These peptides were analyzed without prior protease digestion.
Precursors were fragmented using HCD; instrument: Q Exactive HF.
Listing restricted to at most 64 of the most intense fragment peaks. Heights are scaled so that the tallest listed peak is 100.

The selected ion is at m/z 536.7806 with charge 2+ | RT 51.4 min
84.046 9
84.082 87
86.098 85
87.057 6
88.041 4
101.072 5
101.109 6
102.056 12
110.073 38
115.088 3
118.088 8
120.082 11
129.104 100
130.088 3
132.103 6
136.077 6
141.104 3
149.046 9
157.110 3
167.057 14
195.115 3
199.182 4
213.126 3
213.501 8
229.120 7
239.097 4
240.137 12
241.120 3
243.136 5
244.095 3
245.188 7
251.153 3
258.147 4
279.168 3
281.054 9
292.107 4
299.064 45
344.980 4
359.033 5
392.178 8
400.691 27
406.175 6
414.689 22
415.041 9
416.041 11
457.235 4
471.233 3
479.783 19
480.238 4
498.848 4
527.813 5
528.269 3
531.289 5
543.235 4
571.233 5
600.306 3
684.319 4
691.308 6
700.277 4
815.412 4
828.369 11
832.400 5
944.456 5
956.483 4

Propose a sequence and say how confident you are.
KEFDNGHLL (almost certain, 99%)

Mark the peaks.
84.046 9 imm(E-H2O)
84.082 87 imm(K-NH3)
86.098 85 imm(L/I)
87.057 6 imm(N)
88.041 4 imm(D)
101.072 5 ?
101.109 6 a1
102.056 12 imm(E)
110.073 38 imm(H)
115.088 3 ?
118.088 8 ?
120.082 11 imm(F)
129.104 100 ?
130.088 3 ?
132.103 6 y1
136.077 6 ?
141.104 3 ?
149.046 9 ?
157.110 3 ?
167.057 14 ?
195.115 3 ?
199.182 4 ?
213.126 3 ?
213.501 8 ?
229.120 7 ?
239.097 4 ?
240.137 12 b2-H2O
241.120 3 b2-NH3
243.136 5 ?
244.095 3 ?
245.188 7 y2
251.153 3 ?
258.147 4 b2
279.168 3 ?
281.054 9 ?
292.107 4 ?
299.064 45 ?
344.980 4 ?
359.033 5 ?
392.178 8 ?
400.691 27 ?
406.175 6 b7-NH3²⁺
414.689 22 b7²⁺
415.041 9 ?
416.041 11 ?
457.235 4 ?
471.233 3 b8²⁺
479.783 19 ?
480.238 4 ?
498.848 4 ?
527.813 5 ?
528.269 3 precursor-NH3²⁺
531.289 5 ?
543.235 4 ?
571.233 5 ?
600.306 3 ?
684.319 4 ?
691.308 6 b6
700.277 4 ?
815.412 4 y7
828.369 11 b7
832.400 5 ?
944.456 5 y8
956.483 4 ?

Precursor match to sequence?
The calculated m/z is 536.7747, so the error is +10.9 ppm.

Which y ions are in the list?
y1, y2, y7 and y8.

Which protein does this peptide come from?
E3 SUMO-protein ligase ZNF451 (ZNF451, Q9Y4E5), residues 178 to 186.